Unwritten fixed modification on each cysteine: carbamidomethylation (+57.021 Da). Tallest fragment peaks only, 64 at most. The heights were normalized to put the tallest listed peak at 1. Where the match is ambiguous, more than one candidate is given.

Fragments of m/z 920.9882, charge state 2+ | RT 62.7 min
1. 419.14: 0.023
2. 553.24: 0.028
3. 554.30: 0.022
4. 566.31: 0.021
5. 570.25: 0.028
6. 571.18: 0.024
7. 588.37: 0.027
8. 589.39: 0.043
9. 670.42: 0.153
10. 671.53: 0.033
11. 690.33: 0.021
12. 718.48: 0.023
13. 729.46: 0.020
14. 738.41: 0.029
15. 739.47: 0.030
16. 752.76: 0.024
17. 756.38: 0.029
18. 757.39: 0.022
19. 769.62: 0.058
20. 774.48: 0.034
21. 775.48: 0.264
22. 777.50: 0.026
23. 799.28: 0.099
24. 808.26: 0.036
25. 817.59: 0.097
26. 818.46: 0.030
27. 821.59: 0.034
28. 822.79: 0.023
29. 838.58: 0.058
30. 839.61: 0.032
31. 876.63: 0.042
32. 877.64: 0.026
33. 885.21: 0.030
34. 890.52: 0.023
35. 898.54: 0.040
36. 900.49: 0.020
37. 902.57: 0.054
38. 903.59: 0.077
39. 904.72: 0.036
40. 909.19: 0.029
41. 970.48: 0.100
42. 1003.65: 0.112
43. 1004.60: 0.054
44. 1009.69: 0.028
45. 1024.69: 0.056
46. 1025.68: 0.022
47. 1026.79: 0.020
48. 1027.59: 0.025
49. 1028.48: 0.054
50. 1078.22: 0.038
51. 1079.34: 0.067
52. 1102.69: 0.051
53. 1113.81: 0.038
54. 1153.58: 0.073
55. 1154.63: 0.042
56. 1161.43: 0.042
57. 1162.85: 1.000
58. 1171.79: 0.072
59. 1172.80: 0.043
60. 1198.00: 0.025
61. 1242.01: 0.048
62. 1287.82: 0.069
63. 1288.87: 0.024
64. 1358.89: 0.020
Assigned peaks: 670.42 (y6), 1003.65 (y8), 799.28 (y14-H2O++), 817.59 (y7), 1171.79 (b10), 1287.82 (y11), 838.58 (b8), 1024.69 (b9), 1004.60 (y8 13C), 1102.69 (y9), 1172.80 (b10 13C), 821.59 (b8-NH3), 671.53 (y6 13C), 839.61 (b8 13C), 739.47 (b7), 818.46 (y7 13C), 1288.87 (y11 13C), 1025.68 (b9 13C), 1358.89 (y12)
Best hit: IIQQAGQVWFPDSAFK[+6.0201]
Confidence: highly likely, 90%
Close rivals: -
Modifications: a heavy SILAC label on K16 | Molecular formula: C81[13C]6H127N21O23 | Theoretical neutral mass: 1839.9615 Da | Precursor error: +0.2 ppm | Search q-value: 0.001 | Taxon: Homo sapiens

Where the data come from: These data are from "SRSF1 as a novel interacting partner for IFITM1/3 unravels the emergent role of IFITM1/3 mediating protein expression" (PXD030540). Sample from Homo sapiens. Experimental condition: strain: SiHa; material: cell lysate streptavidin pull-down eluate; time: 24 h after transfection; extract: streptavidin affinity purification; silac mix: SBP-IFITM1 pull-down vs SBP-empty vector pull-down. The digestion used trypsin. The peptide ions were fragmented by CID; the mass spectrometer was LTQ Orbitrap Elite. Expect fragment mass errors of up to 0.5 m/z.